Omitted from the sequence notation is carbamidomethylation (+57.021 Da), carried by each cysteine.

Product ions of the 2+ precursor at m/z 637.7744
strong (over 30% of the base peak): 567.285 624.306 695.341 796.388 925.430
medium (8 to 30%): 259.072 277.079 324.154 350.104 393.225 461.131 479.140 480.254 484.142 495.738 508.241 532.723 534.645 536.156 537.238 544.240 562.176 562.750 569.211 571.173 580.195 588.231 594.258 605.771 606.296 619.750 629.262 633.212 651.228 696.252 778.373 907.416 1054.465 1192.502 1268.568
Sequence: SDM[Oxidation]ETAGSSFAR
How sure: 99%
Formula: C50H79N15O22S | Monoisotopic mass: 1273.5245 Da | Mass error: +7.7 ppm | Bond coverage: 8 of 11 | Neutral mass: 1273.534 Da
Annotated peaks: 350.104 [b3] | 393.225 [y3] | 461.131 [b4-18] | 479.140 [b4] | 480.254 [y4] | 562.176 [b5-18] | 567.285 [y5] | 580.195 [b5] | 594.258 [y11(2+)] | 605.771 [precursor-64(2+)] | 606.296 [y6-18] | 624.306 [y6] | 629.262 [precursor-17(2+)] | 633.212 [b6-18] | 651.228 [b6] | 695.341 [y7] | 778.373 [y8-18] | 796.388 [y8] | 907.416 [y9-18] | 925.430 [y9] | 1054.465 [y10-18]

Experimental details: Peptides were generated by digestion with trypsin. These spectra were measured on timsTOF Pro.